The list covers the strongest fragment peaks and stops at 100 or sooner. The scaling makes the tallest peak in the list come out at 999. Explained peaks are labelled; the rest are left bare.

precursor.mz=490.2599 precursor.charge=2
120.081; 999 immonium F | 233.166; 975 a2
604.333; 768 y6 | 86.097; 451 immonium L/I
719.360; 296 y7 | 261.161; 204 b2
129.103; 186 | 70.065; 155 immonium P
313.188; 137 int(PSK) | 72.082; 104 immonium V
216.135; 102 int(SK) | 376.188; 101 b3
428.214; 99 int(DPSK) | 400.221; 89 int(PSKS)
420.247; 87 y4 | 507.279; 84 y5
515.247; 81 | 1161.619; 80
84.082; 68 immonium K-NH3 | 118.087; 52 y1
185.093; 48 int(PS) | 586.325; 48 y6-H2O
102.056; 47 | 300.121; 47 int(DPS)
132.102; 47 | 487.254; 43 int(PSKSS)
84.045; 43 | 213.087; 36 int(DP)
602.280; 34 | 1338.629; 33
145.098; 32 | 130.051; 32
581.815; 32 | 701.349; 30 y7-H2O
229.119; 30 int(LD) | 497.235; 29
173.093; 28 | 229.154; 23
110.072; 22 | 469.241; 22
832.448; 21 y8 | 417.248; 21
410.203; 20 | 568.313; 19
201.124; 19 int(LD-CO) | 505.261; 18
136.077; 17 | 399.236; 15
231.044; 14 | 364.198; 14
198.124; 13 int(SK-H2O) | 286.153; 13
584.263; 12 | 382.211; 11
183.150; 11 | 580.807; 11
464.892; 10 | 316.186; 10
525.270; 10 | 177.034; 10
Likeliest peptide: FLDPSKSSV
Reliability: secure, 99%
Formula: C44H70N10O15 | Monoisotopic mass: 978.5022 Da | Share of listed intensity explained: 84% | Protein match: Lysosomal phospholipase A and acyltransferase (PLA2G15, Q8NCC3) | Protein's organism: Homo sapiens | Neutral mass: 978.505 Da | Order taken from the database: K6-S8

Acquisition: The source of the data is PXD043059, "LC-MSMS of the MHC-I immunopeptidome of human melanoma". The sample comes from Homo sapiens. Experimental condition: extract: MHC class I immunoprecipitated peptides. Measurement was carried out with no protease digestion. Instrument used: orbitrap.